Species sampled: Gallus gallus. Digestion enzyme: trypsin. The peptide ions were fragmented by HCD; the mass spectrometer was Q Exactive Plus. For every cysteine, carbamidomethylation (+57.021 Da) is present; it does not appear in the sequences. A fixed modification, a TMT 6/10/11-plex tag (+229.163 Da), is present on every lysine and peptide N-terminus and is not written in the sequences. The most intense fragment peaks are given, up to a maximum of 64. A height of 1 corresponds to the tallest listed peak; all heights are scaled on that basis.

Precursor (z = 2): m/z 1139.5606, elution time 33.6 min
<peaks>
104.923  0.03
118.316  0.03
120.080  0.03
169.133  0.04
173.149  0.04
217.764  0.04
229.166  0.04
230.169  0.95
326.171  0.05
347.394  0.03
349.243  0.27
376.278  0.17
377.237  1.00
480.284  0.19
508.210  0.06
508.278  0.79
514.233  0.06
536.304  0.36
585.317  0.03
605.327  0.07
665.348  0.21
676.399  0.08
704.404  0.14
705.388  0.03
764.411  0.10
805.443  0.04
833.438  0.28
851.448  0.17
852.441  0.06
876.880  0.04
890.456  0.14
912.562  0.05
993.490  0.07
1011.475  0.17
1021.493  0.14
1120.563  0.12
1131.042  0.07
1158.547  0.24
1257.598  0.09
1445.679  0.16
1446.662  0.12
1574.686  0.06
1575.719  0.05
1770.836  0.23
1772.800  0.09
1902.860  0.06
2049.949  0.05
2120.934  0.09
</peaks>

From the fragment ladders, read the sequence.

Precursor record: m/z 1139.5606 | charge 2+ | neutral mass 2277.107 Da.

y ladder as read from the C-terminus, with water plus a proton (19.018) as the base:
y1 376.278: +357.260 = K(+229.16)
y2 536.304: +160.026 = C(+57.02)
y3 665.348: +129.044 = E
y4 764.411: +99.063 = V
y5 851.448: +87.037 = S
y6 1011.475: +160.027 = C(+57.02)
y7 1158.547: +147.072 = F
y8 1257.598: +99.051 = V
y10 1445.679: +188.081 = maybe G + M, or S + T; order not shown
y? 1770.836: +325.157 = unidentified residues
Spacing between the final y ion and MH+: 507.28 = maybe F + M, after taking off the terminal +229.16; order not shown

Stepping through the b ions from the N-terminus, beginning from a proton (1.007):
b1 377.237: +376.230 = F with the terminal +229.16
b2 508.278: +131.041 = M
b3 605.327: +97.049 = P
b4 704.404: +99.077 = V
b5 833.438: +129.034 = E
b6 890.456: +57.018 = G
b7 1021.493: +131.037 = M
b8 1120.563: +99.070 = V

FMPVEGMVFCSVECK, calculated mass 2277.107 Da, is the peptide that was matched.

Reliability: near certain
Peaks accounted for: 120.080 = imm F, 230.169 = intact tag, 326.171 = internal PVE, 349.243 = a1, 376.278 = y1, 377.237 = b1, 480.284 = a2, 508.278 = b2, 514.233 = internal PVEGM, 536.304 = y2, 605.327 = b3, 665.348 = y3, 676.399 = a4, 704.404 = b4, 764.411 = y4, 805.443 = a5, 833.438 = b5, 851.448 = y5, 890.456 = b6, 1011.475 = y6, 1021.493 = b7, 1120.563 = b8, 1131.042 = p-NH3++, 1158.547 = y7, 1257.598 = y8, 1445.679 = y10, 1770.836 = y13, 1902.860 = b14